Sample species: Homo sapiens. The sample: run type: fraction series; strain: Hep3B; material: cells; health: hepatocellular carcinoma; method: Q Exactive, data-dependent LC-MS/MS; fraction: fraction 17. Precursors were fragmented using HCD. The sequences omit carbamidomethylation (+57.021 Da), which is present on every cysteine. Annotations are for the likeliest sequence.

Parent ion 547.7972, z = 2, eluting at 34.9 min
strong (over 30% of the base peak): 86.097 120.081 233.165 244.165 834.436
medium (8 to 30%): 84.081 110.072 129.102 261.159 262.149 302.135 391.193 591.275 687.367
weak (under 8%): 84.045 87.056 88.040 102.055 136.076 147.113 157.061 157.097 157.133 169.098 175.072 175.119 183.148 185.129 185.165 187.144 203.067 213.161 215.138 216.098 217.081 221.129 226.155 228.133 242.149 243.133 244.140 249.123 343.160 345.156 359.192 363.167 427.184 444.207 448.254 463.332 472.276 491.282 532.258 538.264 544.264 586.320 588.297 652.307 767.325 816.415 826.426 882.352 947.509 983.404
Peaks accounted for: 147.113 = y1 +K; 244.165 = y2 +P; 359.192 = y3 +D; 472.276 = y4 +I; 586.320 = y5 +N; 687.367 = y6 +T; 834.436 = y7 +F; 261.159 = b2 +FI; 129.102 = y1-H2O; 226.155 = y2-H2O; 233.165 = a2; 216.098 = TN internal; 221.129 = FT-CO internal; 228.133 = NI internal; 249.123 = FT internal; 343.160 = NID internal; 345.156 = FTN-H2O internal; 363.167 = FTN internal; 444.207 = TNID internal; 84.081 = Imm-K-NH3; 86.097 = Imm-L/I; 87.056 = Imm-N; 88.040 = Imm-D; 120.081 = Imm-F
Best hit: FIFTNIDPK
Conf.: 0.99
Modified residues: none
Formula: C53H79N11O14
Precursor mass error: -0.9 ppm
Intensity explained: 78%
Cleavages seen: 7 of 8
Measured neutral mass: 1093.580 Da
Order taken from the database: F1-I2